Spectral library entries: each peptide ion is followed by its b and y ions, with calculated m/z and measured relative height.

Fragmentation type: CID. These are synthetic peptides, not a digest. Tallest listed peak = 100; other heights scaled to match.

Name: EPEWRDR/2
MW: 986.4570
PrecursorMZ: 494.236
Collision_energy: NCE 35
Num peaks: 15
175.119 10 y1
227.103 1 b2
290.146 2 y2
316.667 20 y4²⁺
356.145 2 b3
381.188 7 y5²⁺
407.180 2 b6²⁺
429.714 100 y6²⁺
446.247 3 y3
542.225 1 b4
632.326 6 y4
698.326 2 b5
761.369 1 y5
813.353 12 b6
858.422 3 y6

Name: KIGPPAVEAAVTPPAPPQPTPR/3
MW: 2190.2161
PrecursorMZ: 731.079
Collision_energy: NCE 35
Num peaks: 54
242.186 1 b2
247.160 1 b5²⁺
272.172 2 y2
282.679 1 b6²⁺
299.208 1 b3
332.213 2 b7²⁺
348.195 1 y6²⁺
373.219 1 y3
396.261 5 b4
396.722 5 y7²⁺
396.734 5 b8²⁺
432.240 1 y8²⁺
432.253 1 b9²⁺
467.771 3 b10²⁺
470.272 6 y4
480.767 4 y9²⁺
493.313 1 b5
517.306 5 b11²⁺
529.293 100 y10²⁺
564.350 1 b6
567.830 15 b12²⁺
579.817 11 y11²⁺
598.331 3 y5
616.356 10 b13²⁺
629.351 1 y12²⁺
663.419 12 b7
695.383 9 y6
700.388 17 y14²⁺
700.401 17 b15²⁺
748.927 3 b16²⁺
764.910 2 y15²⁺
792.436 10 y7
792.461 10 b8
797.454 4 b17²⁺
814.444 2 y16²⁺
861.483 10 b18²⁺
863.473 4 y8
863.499 4 b9
898.489 2 y18²⁺
910.009 3 b19²⁺
934.536 2 b10
947.015 2 y19²⁺
960.526 13 y9
960.533 13 b20²⁺
975.526 7 y20²⁺
1032.068 9 y21²⁺
1033.604 5 b11
1057.579 22 y10
1134.652 25 b12
1158.627 3 y11
1231.704 1 b13
1257.695 1 y12
1399.769 1 y14
1399.794 1 b15

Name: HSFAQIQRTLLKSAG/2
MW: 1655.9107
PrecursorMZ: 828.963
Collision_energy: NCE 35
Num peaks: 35
225.098 1 b2
234.108 1 y3
345.213 6 y7²⁺
362.203 10 y4
372.167 3 b3
423.264 1 y8²⁺
443.204 3 b4
475.287 6 y5
487.293 2 y9²⁺
535.281 5 b9²⁺
571.262 5 b5
588.372 3 y6
591.823 21 b10²⁺
643.383 4 y12²⁺
648.365 56 b11²⁺
684.346 9 b6
689.419 5 y7
712.412 76 b12²⁺
716.917 11 y13²⁺
755.928 52 b13²⁺
760.433 20 y14²⁺
791.447 100 b14²⁺
812.405 14 b7
845.520 6 y8
968.506 5 b8
973.579 10 y9
1069.554 3 b9
1086.663 8 y10
1182.638 14 b10
1214.722 5 y11
1285.759 7 y12
1295.722 35 b11
1423.817 1 b12
1432.827 6 y13
1519.859 1 y14

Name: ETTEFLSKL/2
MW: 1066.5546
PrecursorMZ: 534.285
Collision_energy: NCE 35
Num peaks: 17
231.098 7 b2
260.197 26 y2
304.194 1 y5²⁺
332.145 2 b3
347.229 100 y3
419.239 14 y7²⁺
460.313 94 y4
461.188 18 b4
468.737 86 b8²⁺
607.381 49 y5
608.256 25 b5
721.340 23 b6
736.424 15 y6
808.372 25 b7
837.472 20 y7
936.467 46 b8
938.519 2 y8

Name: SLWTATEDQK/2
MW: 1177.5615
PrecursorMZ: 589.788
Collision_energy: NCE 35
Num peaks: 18
201.123 6 b2
275.171 5 y2
310.648 1 y5²⁺
387.203 12 b3
390.198 8 y3
488.250 13 b4
489.730 100 y8²⁺
519.241 9 y4
546.272 2 y9²⁺
559.287 12 b5
620.289 30 y5
660.335 5 b6
691.326 24 y6
789.378 3 b7
792.373 35 y7
904.405 6 b8
978.453 38 y8
1032.463 5 b9

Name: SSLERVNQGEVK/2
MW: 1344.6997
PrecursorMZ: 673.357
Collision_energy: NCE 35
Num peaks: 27
246.181 20 y2
288.155 1 b3
337.677 1 y6²⁺
375.224 1 y3
387.211 1 y7²⁺
393.709 1 b7²⁺
417.198 1 b4
432.245 9 y4
457.738 1 b8²⁺
465.262 10 y8²⁺
486.249 3 b9²⁺
529.783 2 y9²⁺
550.770 7 b10²⁺
560.304 4 y5
573.299 14 b5
586.325 8 y10²⁺
600.304 3 b11²⁺
629.841 3 y11²⁺
773.415 7 y7
786.410 13 b7
914.469 18 b8
929.516 6 y8
971.490 9 b9
1058.559 2 y9
1100.533 100 b10
1171.643 4 y10
1199.601 44 b11

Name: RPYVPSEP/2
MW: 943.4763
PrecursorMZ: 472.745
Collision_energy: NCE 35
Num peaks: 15
245.113 1 y2
254.161 3 b2
307.176 1 b5²⁺
332.145 1 y3
350.692 1 b6²⁺
415.214 62 b7²⁺
417.224 1 b3
429.198 30 y4
516.293 40 b4
528.266 1 y5
613.346 1 b5
691.330 1 y6
700.378 4 b6
788.383 1 y7
829.420 100 b7

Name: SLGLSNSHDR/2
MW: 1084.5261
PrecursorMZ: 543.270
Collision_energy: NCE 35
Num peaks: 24
175.119 6 y1
201.123 10 b2
258.145 22 b3
290.146 8 y2
314.644 1 y5²⁺
358.160 6 y6²⁺
371.229 7 b4
398.701 1 b8²⁺
414.702 8 y7²⁺
427.205 7 y3
443.212 100 y8²⁺
456.215 1 b9²⁺
458.261 3 b5
499.754 8 y9²⁺
514.237 12 y4
572.304 1 b6
628.280 19 y5
659.336 1 b7
715.312 72 y6
796.395 5 b8
828.396 6 y7
885.417 41 y8
911.422 10 b9
998.501 1 y9

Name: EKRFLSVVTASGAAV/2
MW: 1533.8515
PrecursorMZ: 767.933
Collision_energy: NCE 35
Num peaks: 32
258.145 1 b2
260.160 1 y3
317.182 1 y4
404.214 4 y5
414.246 3 b3
475.251 3 y6
480.287 2 b8²⁺
530.811 3 b9²⁺
561.314 2 b4
566.330 5 b10²⁺
576.299 10 y7
609.846 7 b11²⁺
638.356 11 b12²⁺
639.364 3 y13²⁺
673.875 61 b13²⁺
674.398 61 b5
675.367 23 y8
703.412 12 y14²⁺
709.394 100 b14²⁺
761.430 1 b6
774.436 1 y9
860.499 18 b7
861.468 10 y10
959.567 28 b8
974.552 1 y11
1060.615 8 b9
1121.620 1 y12
1131.652 16 b10
1218.684 3 b11
1275.706 1 b12
1277.721 2 y13
1346.743 2 b13